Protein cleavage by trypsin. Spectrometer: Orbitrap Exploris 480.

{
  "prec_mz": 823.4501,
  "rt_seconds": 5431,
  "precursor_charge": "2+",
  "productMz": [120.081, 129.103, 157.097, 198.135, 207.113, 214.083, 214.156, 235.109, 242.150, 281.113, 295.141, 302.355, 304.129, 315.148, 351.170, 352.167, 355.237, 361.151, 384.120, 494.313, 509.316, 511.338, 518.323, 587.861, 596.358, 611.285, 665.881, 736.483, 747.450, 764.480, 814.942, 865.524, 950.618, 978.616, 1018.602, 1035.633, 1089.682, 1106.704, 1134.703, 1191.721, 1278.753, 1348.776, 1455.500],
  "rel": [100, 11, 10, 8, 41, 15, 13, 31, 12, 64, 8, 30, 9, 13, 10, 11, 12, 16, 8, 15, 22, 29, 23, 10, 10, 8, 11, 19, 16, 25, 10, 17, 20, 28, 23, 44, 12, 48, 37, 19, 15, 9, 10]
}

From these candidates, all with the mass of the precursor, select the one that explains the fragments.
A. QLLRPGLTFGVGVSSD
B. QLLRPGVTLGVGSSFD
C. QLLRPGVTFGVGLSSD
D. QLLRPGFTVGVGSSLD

B.

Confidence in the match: confident, 99%
Peak assignments:
ion	m/z
imm(F)	120.081
y2	281.113
a11	1106.704
b10	1035.633
int. SF-CO	207.113
b11	1134.703
int. SF	235.109
b4	511.338
b9	978.616
b7	764.480
b10-NH3	1018.602
b10++	518.323
b10-H2O++	509.316
a9	950.618
b12	1191.721
a7	736.483
b8	865.524
b7-NH3	747.450
b4-NH3	494.313
b13	1278.753
a2	214.156
b3	355.237
b2	242.150
int. GV-CO	129.103
int. GV	157.097
b12-NH3++	587.861
b12++	596.358
prec-NH3++	814.942
b14-NH3	1348.776